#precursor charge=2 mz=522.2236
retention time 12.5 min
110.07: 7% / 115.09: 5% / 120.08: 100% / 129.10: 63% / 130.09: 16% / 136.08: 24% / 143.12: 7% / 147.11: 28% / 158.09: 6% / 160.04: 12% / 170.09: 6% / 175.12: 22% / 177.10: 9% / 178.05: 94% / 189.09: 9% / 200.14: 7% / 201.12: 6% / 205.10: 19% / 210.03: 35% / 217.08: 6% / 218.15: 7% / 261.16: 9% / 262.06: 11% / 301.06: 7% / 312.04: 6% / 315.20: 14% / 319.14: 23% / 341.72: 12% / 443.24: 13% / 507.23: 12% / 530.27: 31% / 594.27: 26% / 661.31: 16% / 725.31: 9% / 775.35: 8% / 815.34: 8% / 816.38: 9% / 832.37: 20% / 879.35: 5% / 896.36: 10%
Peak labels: 175.12 = y1, 507.23 = y4, 594.27 = y5, 725.31 = y6, 896.36 = y8, 205.10 = b2, 319.14 = b3, 158.09 = y1-NH3, 443.24 = y4-CH4SO, 530.27 = y5-CH4SO, 661.31 = y6-CH4SO, 775.35 = y7-CH4SO, 832.37 = y8-CH4SO, 879.35 = y8-NH3, 177.10 = a2, 120.08 = imm F
Ranked matches:
  FGNMSGQM[Oxidation]R (99%)
Modified residues: oxidation on M8 | Formula: C41H66N14O14S2 | Calculated monoisotopic mass: 1042.4324 Da | Precursor error: +0.2 ppm | Order not shown by the fragments: G6-M8

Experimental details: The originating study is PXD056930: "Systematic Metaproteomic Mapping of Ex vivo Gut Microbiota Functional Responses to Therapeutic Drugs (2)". Recorded for this sample: organism: human gut metagenome; material: feces (ex vivo cultured gut microbiota). The proteins were cleaved with trypsin. Spectra were acquired by HCD fragmentation; the instrument was Orbitrap Exploris 480.